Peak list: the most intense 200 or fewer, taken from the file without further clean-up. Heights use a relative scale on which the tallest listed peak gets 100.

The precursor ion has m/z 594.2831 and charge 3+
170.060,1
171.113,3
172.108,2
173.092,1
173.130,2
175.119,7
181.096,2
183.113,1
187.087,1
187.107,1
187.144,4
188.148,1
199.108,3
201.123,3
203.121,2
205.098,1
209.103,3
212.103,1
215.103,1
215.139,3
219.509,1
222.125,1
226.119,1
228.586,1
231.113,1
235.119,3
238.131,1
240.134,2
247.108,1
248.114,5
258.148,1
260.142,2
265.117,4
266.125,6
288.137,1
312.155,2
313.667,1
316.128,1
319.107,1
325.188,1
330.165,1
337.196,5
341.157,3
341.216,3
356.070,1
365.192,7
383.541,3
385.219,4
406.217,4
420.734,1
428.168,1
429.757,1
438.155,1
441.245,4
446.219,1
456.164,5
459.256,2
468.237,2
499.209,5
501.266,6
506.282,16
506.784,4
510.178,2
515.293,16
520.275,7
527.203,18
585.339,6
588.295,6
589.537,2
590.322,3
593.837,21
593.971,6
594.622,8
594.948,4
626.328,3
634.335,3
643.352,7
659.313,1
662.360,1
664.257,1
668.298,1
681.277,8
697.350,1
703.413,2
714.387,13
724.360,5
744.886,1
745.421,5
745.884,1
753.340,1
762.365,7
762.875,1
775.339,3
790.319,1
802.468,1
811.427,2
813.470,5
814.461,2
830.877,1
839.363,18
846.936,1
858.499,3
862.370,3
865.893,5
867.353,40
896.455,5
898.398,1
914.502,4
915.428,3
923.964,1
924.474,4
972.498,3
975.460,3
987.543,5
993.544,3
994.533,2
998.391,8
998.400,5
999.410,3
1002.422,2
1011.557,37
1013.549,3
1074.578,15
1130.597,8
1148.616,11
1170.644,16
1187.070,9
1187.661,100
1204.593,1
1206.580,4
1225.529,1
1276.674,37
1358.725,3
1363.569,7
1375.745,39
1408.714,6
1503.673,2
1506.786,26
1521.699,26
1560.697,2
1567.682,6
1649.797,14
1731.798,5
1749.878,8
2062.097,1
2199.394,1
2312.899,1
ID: MKWEYKEEHPFEK [90%]
Theoretical neutral mass: 1779.8290 Da | Explained intensity: 8% | Bond coverage: 7 of 12 | Protein: Gamma-aminobutyric acid receptor-associated protein (NEMVEDRAFT_v1g165338, A7S1K4) | Residues: 1-13 | Neutral mass: 1779.827 Da | Stretches of unproven order: Y5-K6, E7-H9, P10-F11, E12-K13
Assigned peaks: b3-NH3(2+) (215.103), y2-H2O (258.148), b2 (260.142), b4(2+) (288.137), b3 (446.219), y4 (520.275), y10-H2O(2+) (659.313), b11(2+) (753.340), y7-NH3 (898.398), y7 (915.428), y9 (1206.580), y11-H2O (1503.673), y11 (1521.699), y12 (1649.797)

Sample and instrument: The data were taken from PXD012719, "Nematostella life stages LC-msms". Sample organism: Nematostella vectensis. The sample was digested using trypsin. Instrument for these spectra: Q Exactive. Peaks come from MaxQuant's processed lists, in which most multiply charged fragments are given as 1+.